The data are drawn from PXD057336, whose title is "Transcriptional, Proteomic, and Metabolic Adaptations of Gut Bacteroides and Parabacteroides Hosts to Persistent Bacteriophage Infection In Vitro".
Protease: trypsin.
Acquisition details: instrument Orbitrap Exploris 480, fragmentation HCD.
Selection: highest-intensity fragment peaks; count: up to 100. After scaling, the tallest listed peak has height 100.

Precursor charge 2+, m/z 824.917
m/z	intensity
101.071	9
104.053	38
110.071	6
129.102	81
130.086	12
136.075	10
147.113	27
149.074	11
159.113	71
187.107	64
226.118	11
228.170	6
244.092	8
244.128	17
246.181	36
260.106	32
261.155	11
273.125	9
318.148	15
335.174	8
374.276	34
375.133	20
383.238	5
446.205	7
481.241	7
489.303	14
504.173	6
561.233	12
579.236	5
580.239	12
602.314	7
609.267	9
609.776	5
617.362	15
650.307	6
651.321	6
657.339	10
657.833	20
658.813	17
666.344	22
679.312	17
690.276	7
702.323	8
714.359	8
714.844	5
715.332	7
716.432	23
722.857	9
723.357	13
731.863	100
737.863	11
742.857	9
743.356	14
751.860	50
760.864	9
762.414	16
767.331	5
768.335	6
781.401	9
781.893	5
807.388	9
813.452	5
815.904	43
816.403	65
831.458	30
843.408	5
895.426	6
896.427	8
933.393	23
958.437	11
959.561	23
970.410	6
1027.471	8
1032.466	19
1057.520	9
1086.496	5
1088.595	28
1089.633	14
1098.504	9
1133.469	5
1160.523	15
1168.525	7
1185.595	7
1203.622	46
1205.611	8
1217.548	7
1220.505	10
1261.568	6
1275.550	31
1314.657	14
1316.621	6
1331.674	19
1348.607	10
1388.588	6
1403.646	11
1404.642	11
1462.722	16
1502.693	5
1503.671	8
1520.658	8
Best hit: SVMQDEKDVQDKVK
Certainty: near certain
Modified residues: none; Molecular formula: C68H117N19O26S; Intensity explained: 74%; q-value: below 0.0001; Measured neutral mass: 1647.819 Da
Ions assigned: 101.071 -> Q immonium | 104.053 -> M immonium | 129.102 -> y(1)-H2O | 130.086 -> y(1)-NH3 | 147.113 -> y(1) | 159.113 -> a(2) | 187.107 -> b(2) | 228.170 -> y(2)-H2O | 244.092 -> internal QD | 244.128 -> internal KD | 246.181 -> y(2) | 260.106 -> internal MQ | 318.148 -> b(3) | 374.276 -> y(3) | 375.133 -> internal MQD | 446.205 -> b(4) | 489.303 -> y(4) | 504.173 -> internal MQDE | 561.233 -> b(5) | 602.314 -> y(10)^2+ | 617.362 -> y(5) | 657.339 -> y(11)-H2O^2+ | 657.833 -> y(11)-NH3^2+ | 666.344 -> y(11)^2+ | 690.276 -> b(6) | 702.323 -> b(12)^2+ | 716.432 -> y(6) | 722.857 -> y(12)-H2O^2+ | 723.357 -> y(12)-H2O^2+ 13C | 731.863 -> y(12)^2+ | 742.857 -> b(13)-H2O^2+ | 743.356 -> b(13)-H2O^2+ 13C | 751.860 -> b(13)^2+ | 781.401 -> y(13)^2+ | 813.452 -> y(7)-H2O | 815.904 -> precursor-H2O^2+ | 816.403 -> precursor-NH3^2+ | 831.458 -> y(7) | 933.393 -> b(8) | 1032.466 -> b(9) | 1088.595 -> y(9) | 1160.523 -> b(10) | 1203.622 -> y(10) | 1275.550 -> b(11) | 1314.657 -> y(11)-NH3 | 1331.674 -> y(11) | 1403.646 -> b(12) | 1404.642 -> b(12) 13C | 1462.722 -> y(12)